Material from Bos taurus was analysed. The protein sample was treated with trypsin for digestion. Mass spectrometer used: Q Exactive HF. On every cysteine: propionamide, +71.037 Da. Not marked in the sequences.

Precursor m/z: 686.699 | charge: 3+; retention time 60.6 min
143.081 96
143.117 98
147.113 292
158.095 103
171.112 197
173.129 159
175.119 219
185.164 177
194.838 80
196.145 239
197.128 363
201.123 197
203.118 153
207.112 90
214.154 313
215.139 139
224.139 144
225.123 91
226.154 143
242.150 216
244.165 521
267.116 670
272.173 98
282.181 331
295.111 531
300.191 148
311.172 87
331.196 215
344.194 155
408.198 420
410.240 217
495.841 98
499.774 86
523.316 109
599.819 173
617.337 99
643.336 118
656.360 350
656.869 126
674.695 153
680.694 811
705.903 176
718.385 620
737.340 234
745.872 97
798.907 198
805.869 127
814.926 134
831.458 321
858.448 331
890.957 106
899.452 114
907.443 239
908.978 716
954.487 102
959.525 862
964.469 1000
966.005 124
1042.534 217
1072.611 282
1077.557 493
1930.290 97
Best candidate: QLTSW[+31.9898]VLRPGDSLELSPK
Confidence in the match: 0.90
Close rivals: none found
Calculated monoisotopic mass: 2057.0793 Da; Share of listed intensity explained: 34%; Backbone bonds with an ion: 11 of 17; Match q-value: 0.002; Species: Bos taurus; Observed mass: 2057.075 Da; Residues the ladder does not order: Q1-L2, P9-D11, S12-L15
Peak labels:
- 147.113: y(1)
- 244.165: y(2)
- 331.196: y(3)
- 1042.534: y(10)
- 599.819: y(11)²⁺
- 656.360: y(12)²⁺
- 705.903: y(13)²⁺
- 814.926: y(14)²⁺
- 858.448: y(15)²⁺
- 908.978: y(16)²⁺
- 242.150: b(2)
- 643.336: b(11)²⁺
- 226.154: y(2)-H2O
- 224.139: b(2)-H2O
- 225.123: b(2)-NH3
- 499.774: b(8)-H2O²⁺
- 798.907: b(14)-H2O²⁺
- 899.452: b(16)-NH3²⁺
- 214.154: a(2)
- 680.694: prec-H2O³⁺